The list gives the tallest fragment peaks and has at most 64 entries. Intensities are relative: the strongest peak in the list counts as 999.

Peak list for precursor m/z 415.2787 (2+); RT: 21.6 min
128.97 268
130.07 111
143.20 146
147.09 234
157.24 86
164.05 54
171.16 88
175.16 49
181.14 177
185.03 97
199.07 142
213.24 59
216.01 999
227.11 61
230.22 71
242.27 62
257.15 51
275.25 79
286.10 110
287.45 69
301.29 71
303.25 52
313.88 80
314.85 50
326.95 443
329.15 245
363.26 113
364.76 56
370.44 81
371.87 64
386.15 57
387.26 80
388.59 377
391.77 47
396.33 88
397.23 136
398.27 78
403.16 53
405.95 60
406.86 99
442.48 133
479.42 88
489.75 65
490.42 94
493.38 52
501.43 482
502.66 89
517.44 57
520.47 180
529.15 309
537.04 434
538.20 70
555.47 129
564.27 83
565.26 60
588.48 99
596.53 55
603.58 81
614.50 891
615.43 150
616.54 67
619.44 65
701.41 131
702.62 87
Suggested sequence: SQILLKK
Estimated confidence: 0.90
Also possible: -
Formula: C38H72N10O10
Calculated mass: 828.5433 Da
Precursor error: -0.5 ppm
Bonds covered: 5 of 6
Precursor neutral mass: 828.543 Da
Order taken from the database: S1-Q2
Matched peaks: 216.01 b2 | 614.50 y5 | 501.43 y4 | 388.59 y3 | 329.15 b3 | 147.09 y1 | 615.43 y5 M+1 | 199.07 b2-NH3 | 442.48 b4 | 555.47 b5 | 275.25 y2 | 301.29 a3 | 257.15 y2-H2O

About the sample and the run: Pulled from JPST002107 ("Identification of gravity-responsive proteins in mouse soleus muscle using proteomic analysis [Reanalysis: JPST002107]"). Organism of origin: Mus musculus. Proteomic study of mouse soleus muscle under altered gravity (spaceflight, hypergravity and hindlimb unloading) to find gravity-responsive proteins linked to muscle and bone loss. Muscles from male C57BL/6J mice were analysed against matched controls, and soluble and insoluble protein fractions appear to have been measured separately. Soleus muscle proteins, apparently split into soluble and insoluble fractions, tryptic digestion, LC-MS/MS data-dependent acquisition on LTQ Orbitrap Elite; Mascot search against UniProt, 1% FDR; label-free quantification in Progenesis. Proteins were digested with trypsin. Instrument: LTQ Orbitrap Elite, CID. The fragment scans are low resolution (about ±0.5 m/z).